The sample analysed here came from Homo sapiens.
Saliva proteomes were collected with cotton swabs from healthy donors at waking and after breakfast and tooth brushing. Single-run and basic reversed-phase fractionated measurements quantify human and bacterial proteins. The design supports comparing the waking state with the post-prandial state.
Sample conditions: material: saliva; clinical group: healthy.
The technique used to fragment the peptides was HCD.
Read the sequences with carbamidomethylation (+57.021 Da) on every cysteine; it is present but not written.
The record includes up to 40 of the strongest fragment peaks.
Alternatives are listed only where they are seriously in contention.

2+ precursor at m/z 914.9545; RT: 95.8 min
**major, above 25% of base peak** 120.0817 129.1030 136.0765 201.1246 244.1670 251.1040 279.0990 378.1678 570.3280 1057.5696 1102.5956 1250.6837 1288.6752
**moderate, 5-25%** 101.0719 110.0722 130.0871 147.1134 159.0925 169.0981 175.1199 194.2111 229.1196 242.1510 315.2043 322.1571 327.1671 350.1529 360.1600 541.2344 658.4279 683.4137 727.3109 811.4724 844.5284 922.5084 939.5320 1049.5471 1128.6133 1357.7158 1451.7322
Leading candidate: N(+0.98)YVYWYQQLPGTAPK
ID confidence: 99%
Modified residues: deamidation on N1
Elemental formula: C88H121N19O24
Calculated monoisotopic mass: 1827.8832 Da
Error: +6.2 ppm
Backbone bonds with an ion: 11 of 14
Protein match: Immunoglobulin lambda variable 1-47 (IGLV1-47, P01700)
Protein's organism: Homo sapiens
Order not fixed by the main ion series: N1-Y2, P10-T12
Matched peaks: 570.3280 (y6), 279.0990 (b2), 378.1678 (b3), 136.0765 (imm(Y)), 251.1040 (a2), 244.1670 (y2), 1102.5956 (y10), 1288.6752 (y11), 129.1030 (y1-H2O), 101.0719 (imm(Q)), 159.0925 (imm(W)), 147.1134 (y1), 939.5320 (y9), 360.1600 (b3-H2O), 683.4137 (y7), 322.1571 (internal YW-CO), 315.2043 (y3), 350.1529 (internal YW), 1451.7322 (y12), 169.0981 (internal AP), 541.2344 (b4), 327.1671 (internal PGTA), 811.4724 (y8), 727.3109 (b5), 922.5084 (y9-NH3), 242.1510 (internal QL), 130.0871 (y1-NH3)